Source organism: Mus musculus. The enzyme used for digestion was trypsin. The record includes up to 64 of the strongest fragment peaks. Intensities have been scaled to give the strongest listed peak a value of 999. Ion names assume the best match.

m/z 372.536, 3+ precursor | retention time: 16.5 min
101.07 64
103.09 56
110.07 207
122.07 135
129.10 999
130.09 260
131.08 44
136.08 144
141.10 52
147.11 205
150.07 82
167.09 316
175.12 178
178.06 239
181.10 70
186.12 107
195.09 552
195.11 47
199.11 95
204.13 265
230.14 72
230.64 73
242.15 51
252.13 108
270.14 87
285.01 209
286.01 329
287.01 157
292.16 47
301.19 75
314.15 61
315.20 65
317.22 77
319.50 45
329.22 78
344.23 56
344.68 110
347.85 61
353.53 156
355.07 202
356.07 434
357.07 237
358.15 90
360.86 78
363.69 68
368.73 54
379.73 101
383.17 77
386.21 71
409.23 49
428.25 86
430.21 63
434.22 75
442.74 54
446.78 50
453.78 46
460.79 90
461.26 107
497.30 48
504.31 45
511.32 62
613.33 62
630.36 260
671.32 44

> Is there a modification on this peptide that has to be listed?
None.

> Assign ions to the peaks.
101.07 = imm. Q; 110.07 = imm. H; 129.10 = y1-18; 130.09 = y1-17; 136.08 = imm. Y; 147.11 = y1; 167.09 = a2; 186.12 = y2-18; 195.09 = b2; 204.13 = y2; 314.15 = int. GQQ; 317.22 = y3; 353.53 = y9^3+; 358.15 = b3; 379.73 = y7^2+; 428.25 = y4-17; 461.26 = y8^2+; 613.33 = y6-17; 630.36 = y6; 671.32 = b6

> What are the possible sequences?
GHYKGQQIGK 99%